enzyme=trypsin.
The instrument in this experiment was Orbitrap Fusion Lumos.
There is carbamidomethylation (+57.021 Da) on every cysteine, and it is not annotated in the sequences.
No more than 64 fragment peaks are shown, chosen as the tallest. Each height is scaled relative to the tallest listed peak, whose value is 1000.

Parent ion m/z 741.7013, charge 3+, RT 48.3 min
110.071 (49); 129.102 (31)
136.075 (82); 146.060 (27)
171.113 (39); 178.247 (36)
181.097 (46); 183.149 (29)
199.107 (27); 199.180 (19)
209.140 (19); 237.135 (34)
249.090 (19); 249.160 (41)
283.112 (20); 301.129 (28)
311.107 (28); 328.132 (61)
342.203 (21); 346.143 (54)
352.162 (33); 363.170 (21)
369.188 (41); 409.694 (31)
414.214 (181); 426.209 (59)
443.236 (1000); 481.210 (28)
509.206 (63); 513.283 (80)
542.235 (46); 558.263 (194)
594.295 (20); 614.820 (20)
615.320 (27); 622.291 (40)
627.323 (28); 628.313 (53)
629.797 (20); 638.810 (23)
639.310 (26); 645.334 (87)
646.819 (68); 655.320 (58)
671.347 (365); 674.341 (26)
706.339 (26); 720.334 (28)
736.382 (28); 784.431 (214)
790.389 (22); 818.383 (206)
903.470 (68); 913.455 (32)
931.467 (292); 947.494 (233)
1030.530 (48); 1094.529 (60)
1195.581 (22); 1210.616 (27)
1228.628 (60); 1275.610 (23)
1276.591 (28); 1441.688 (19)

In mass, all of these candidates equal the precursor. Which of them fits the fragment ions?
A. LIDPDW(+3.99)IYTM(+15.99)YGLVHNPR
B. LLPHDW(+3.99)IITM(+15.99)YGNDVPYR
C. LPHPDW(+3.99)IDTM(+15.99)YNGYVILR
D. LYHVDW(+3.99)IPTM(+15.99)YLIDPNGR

Answer: D
Matches among the b and y ions: 1 for A, 0 for B, 0 for C and 16 for D.

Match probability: 90%
Peak identities: 110.071 [imm(H)] | 136.075 [imm(Y)] | 171.113 [int. PT-CO] | 181.097 [int. PT-H2O] | 199.107 [int. PT] | 209.140 [int. HV-CO] | 237.135 [int. HV] | 249.090 [int. TM(+15.99)] | 249.160 [a2] | 283.112 [int. M(+15.99)Y-CO] | 301.129 [int. YH] | 311.107 [int. M(+15.99)Y] | 328.132 [int. PTM(+15.99)-H2O] | 342.203 [int. LID] | 346.143 [int. PTM(+15.99)] | 352.162 [int. HVD] | 409.694 [b6 2+] | 414.214 [b3] | 426.209 [y4-NH3] | 443.236 [y4] | 509.206 [int. PTM(+15.99)Y] | 513.283 [b4] | 542.235 [int. HVDW(+3.99)] | 558.263 [y5] | 614.820 [y11-CH4SO 2+] | 615.320 [y11-CH4SO 2+ M+1] | 622.291 [int. PTM(+15.99)YL] | 628.313 [b5] | 629.797 [b10-H2O 2+] | 638.810 [b10 2+] | 639.310 [b10 2+ M+1] | 646.819 [y11 2+] | 671.347 [y6] | 720.334 [b11 2+] | 784.431 [y7] | 790.389 [a6] | 818.383 [b6] | 903.470 [a7] | 913.455 [b7-H2O] | 931.467 [b7] | 947.494 [y8] | 1030.530 [y9-CH4SO] | 1094.529 [y9] | 1195.581 [y10] | 1228.628 [y11-CH4SO] | 1275.610 [y11-NH3]